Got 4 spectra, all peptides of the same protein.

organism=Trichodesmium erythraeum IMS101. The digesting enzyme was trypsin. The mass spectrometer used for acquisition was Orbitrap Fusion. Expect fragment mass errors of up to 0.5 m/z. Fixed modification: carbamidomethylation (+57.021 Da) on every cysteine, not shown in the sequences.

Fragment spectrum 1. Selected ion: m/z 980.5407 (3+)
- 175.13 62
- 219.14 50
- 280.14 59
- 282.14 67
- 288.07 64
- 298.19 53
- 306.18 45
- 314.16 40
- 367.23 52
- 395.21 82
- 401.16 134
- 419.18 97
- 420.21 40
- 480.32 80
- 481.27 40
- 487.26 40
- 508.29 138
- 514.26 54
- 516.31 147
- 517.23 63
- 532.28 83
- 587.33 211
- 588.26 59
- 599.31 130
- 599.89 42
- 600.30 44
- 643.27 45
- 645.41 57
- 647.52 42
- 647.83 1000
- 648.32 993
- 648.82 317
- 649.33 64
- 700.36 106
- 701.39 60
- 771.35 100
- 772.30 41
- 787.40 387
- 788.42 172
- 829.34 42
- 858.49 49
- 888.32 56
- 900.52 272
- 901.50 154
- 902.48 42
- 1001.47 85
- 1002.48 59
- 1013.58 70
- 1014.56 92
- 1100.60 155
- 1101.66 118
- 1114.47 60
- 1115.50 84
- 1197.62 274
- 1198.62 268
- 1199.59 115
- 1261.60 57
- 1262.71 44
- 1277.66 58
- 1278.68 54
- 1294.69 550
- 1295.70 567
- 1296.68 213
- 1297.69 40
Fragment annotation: 175.13 (y1), 219.14 (b2), 288.07 (b3-H2O), 306.18 (b3), 401.16 (b4-H2O), 419.18 (b4), 514.26 (b5-H2O), 516.31 (y5), 517.23 (y5 isotope), 532.28 (b5), 587.33 (y6), 588.26 (y6 isotope), 599.31 (y12²⁺), 645.41 (b6), 647.83 (y13²⁺), 700.36 (y7), 701.39 (y7 isotope), 787.40 (y8), 788.42 (y8 isotope), 900.52 (y9), 901.50 (y9 isotope), 1013.58 (y10), 1100.60 (y11), 1101.66 (y11 isotope), 1115.50 (b10-NH3), 1197.62 (y12), 1261.60 (b11), 1262.71 (b11 isotope), 1277.66 (y13-NH3), 1278.68 (y13-NH3 isotope), 1294.69 (y13)
First choice: AFSLILTEKEEVDGLPPSLLSLAAQAAR
Confidence: confident

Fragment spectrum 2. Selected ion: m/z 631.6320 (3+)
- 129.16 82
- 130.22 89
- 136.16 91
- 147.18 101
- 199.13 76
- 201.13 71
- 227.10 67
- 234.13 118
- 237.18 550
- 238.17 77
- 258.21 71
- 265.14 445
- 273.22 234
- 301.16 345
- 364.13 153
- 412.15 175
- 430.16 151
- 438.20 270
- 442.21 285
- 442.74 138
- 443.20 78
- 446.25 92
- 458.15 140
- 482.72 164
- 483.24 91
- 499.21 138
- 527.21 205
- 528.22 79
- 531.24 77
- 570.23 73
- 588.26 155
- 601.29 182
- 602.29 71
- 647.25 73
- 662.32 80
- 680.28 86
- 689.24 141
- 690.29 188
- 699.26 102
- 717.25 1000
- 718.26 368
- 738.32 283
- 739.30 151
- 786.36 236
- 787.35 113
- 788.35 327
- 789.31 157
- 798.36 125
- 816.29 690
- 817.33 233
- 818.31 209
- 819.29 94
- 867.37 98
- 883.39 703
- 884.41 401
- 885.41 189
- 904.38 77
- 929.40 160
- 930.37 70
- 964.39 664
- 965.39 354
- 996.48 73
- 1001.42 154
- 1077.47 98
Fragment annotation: 136.16 (Imm-Y), 147.18 (y1), 258.21 (y2-NH3), 301.16 (b2 or y4²⁺), 412.15 (b3-H2O), 430.16 (b3), 438.20 (y3), 482.72 (y7²⁺), 531.24 (b4), 570.23 (b5-H2O), 588.26 (b5), 601.29 (y4), 602.29 (y4 isotope), 647.25 (b11²⁺), 689.24 (a6), 699.26 (b6-H2O), 717.25 (b6), 718.26 (b6 isotope), 738.32 (y5), 739.30 (y5 isotope), 816.29 (b7), 817.33 (b7 isotope), 867.37 (y6), 929.40 (b8), 930.37 (b8 isotope), 964.39 (y7), 965.39 (y7 isotope), 1077.47 (y8)
First choice: HYETGEVLPEHYYQK
Confidence: confident

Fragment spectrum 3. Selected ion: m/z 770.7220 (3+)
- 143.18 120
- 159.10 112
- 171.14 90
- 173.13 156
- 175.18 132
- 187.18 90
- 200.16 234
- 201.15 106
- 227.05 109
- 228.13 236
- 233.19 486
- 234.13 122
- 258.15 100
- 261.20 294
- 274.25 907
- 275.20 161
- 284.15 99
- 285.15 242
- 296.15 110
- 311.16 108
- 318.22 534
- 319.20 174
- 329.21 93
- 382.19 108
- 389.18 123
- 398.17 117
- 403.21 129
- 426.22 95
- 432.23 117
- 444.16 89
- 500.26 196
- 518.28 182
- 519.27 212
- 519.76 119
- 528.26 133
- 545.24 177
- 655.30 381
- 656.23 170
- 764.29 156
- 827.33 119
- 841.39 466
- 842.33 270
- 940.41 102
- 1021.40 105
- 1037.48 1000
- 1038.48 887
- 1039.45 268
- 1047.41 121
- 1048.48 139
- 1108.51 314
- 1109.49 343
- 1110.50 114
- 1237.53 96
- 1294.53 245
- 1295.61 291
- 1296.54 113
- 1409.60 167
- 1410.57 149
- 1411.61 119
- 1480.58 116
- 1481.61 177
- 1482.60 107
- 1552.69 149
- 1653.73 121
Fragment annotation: 159.10 (Imm-W), 175.18 (y1), 233.19 (a2), 261.20 (b2), 274.25 (y2), 318.22 (b3), 389.18 (y3), 403.21 (a4), 432.23 (y11³⁺), 518.28 (y4), 519.27 (y8²⁺), 528.26 (b5-NH3 or b11-H2O²⁺), 545.24 (b5), 655.30 (y5), 656.23 (y5 isotope), 827.33 (y15²⁺), 841.39 (y6), 842.33 (y6 isotope), 940.41 (y7), 1037.48 (y8), 1108.51 (y9), 1237.53 (y10), 1294.53 (y11), 1409.60 (y12), 1410.57 (y12 isotope), 1480.58 (y13)
First choice: IFGINITAADGEAPVWHEDVR
Confidence: confident

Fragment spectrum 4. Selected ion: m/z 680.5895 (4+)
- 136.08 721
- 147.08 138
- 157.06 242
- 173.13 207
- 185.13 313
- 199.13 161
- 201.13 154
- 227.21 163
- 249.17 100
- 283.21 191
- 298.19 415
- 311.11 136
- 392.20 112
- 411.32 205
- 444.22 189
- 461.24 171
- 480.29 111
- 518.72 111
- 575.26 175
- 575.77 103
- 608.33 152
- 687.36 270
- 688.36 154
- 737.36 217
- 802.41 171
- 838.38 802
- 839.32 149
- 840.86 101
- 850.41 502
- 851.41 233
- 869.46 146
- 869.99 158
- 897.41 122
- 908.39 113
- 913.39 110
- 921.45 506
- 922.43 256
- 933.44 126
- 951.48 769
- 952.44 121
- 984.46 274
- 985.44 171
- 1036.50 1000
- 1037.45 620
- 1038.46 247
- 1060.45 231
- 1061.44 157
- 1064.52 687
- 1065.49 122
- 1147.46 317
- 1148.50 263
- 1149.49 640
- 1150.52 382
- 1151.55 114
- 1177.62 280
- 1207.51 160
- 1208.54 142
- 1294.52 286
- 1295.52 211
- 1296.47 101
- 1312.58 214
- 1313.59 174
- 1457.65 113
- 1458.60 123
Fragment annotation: 136.08 (Imm-Y), 147.08 (y1), 173.13 (a2), 201.13 (b2), 298.19 (b3-H2O), 444.22 (y4), 461.24 (y8²⁺), 518.72 (y9²⁺), 575.26 (y10²⁺), 687.36 (y6), 688.36 (y6 isotope), 838.38 (y14-H2O²⁺), 850.41 (y7), 851.41 (y7 isotope), 869.46 (y22³⁺), 913.39 (b8), 921.45 (y8), 922.43 (y8 isotope), 1036.50 (y9), 1037.45 (y9 isotope), 1060.45 (b18²⁺), 1149.49 (y10), 1150.52 (y10 isotope), 1312.58 (y11), 1313.59 (y11 isotope)
First choice: ISDETNRPIAYFYLDAYSRPAEK
Confidence: confident

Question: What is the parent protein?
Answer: oligopeptidase A (Tery_4649, Q10VV5).

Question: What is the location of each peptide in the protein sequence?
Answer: AFSLILTEKEEVDGLPPSLLSLAAQAAR (182-209), IFGINITAADGEAPVWHEDVR (383-403), ISDETNRPIAYFYLDAYSRPAEK (407-429), HYETGEVLPEHYYQK (536-550).

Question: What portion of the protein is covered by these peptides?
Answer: The peptides include 87 of the 701 residues of the protein (12%).